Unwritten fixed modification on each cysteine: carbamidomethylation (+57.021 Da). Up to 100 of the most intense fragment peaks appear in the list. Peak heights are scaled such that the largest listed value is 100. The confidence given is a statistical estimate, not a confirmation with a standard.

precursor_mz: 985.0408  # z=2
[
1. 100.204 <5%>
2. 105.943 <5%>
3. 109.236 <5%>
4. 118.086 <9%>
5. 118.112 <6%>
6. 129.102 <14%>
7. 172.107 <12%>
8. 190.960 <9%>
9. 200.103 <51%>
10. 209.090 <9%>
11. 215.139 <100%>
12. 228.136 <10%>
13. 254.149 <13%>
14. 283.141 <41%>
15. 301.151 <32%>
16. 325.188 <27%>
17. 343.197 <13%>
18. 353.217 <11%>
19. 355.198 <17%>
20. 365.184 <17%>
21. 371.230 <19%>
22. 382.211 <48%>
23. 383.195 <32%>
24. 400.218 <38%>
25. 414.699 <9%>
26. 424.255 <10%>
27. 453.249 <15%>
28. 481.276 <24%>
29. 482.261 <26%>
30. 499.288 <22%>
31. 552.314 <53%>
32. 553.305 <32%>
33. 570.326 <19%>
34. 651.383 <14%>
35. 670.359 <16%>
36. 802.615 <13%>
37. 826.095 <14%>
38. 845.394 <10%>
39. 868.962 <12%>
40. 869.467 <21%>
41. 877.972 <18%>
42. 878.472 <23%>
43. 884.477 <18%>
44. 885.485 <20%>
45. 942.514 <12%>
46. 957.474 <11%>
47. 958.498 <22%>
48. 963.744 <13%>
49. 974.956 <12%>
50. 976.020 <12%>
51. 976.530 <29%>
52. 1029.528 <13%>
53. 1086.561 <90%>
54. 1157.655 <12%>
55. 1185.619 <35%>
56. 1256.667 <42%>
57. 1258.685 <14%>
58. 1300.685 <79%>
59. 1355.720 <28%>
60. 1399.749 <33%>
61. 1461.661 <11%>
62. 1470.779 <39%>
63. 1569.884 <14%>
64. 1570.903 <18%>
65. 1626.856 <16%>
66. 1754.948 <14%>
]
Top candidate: QATVVAVGSGSKGKGGEIQPV - confident
Calculated monoisotopic mass: 1968.0640 Da | Backbone bonds with an ion: 10 of 20 | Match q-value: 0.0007
Fragment assignments:
| m/z | ion |
|---|---|
| 215.139 | y2 |
| 1300.685 | y14 |
| 552.314 | b6-H2O |
| 200.103 | b2 |
| 382.211 | b4-H2O |
| 283.141 | b3-H2O |
| 1470.779 | y16 |
| 400.218 | b4 |
| 1399.749 | y15 |
| 383.195 | b4-NH3 |
| 553.305 | b6-NH3 |
| 301.151 | b3 |
| 976.530 | p-NH3++ |
| 325.188 | y3-H2O |
| 482.261 | b5-NH3 |
| 481.276 | b5-H2O |
| 878.472 | b19++ iso1 |
| 499.288 | b5 |
| 869.467 | b19-NH3++ |
| 885.485 | y19++ |
| 371.230 | internal-ATVV |
| 570.326 | b6 |
| 884.477 | y9 |
| 877.972 | b19++ |
| 651.383 | b7-H2O |
| 1754.948 | b19 |
| 343.197 | y3 |
| 868.962 | b19-H2O++ |
| 976.020 | p-H2O++ |
| 172.107 | a2 |
| 228.136 | internal-AVG |
| 118.086 | y1 |

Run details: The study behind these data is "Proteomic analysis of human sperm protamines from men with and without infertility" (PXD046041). This sample is of Homo sapiens origin. The sample: material: sperm; extract: acid-extracted protamines, gel bands of protamine 1 and 2. Protein cleavage by chymotrypsin. Measured on Orbitrap Fusion Lumos.